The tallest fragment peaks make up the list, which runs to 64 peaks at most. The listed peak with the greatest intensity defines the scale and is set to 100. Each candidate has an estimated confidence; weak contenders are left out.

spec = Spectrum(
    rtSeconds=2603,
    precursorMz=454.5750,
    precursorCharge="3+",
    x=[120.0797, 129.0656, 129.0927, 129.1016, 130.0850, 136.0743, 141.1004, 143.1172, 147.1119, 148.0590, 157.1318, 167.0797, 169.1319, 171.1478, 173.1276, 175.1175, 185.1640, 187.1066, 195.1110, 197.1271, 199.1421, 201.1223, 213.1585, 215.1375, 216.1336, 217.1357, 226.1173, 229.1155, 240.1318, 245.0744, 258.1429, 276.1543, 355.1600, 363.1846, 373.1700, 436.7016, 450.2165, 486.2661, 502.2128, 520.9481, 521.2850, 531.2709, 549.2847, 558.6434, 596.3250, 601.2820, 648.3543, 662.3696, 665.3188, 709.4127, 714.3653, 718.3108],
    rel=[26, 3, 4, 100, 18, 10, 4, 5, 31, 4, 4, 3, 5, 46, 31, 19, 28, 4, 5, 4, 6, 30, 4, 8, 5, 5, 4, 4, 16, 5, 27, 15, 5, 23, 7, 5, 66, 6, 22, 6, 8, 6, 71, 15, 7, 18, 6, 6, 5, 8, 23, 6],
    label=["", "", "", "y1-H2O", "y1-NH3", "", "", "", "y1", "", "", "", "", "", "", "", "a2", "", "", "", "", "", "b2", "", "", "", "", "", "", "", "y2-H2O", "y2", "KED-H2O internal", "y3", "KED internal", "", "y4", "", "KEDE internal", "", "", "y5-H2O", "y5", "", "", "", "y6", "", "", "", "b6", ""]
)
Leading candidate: LVKEDEVVSSEK, 99%
Modifications: none
Monoisotopic mass: 1360.7086 Da
Backbone bonds with an ion: 7 of 11
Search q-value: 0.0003

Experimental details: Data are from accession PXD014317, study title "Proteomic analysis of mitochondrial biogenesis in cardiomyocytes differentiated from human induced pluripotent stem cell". Species in the dataset: Homo sapiens and Mus musculus. Conditions of this sample: material: iPSC-derived cardiomyocytes; time: day 115 of differentiation; extract: mitochondria-enriched protein extract. The protein sample was treated with trypsin for digestion. Instrument used: Q Exactive.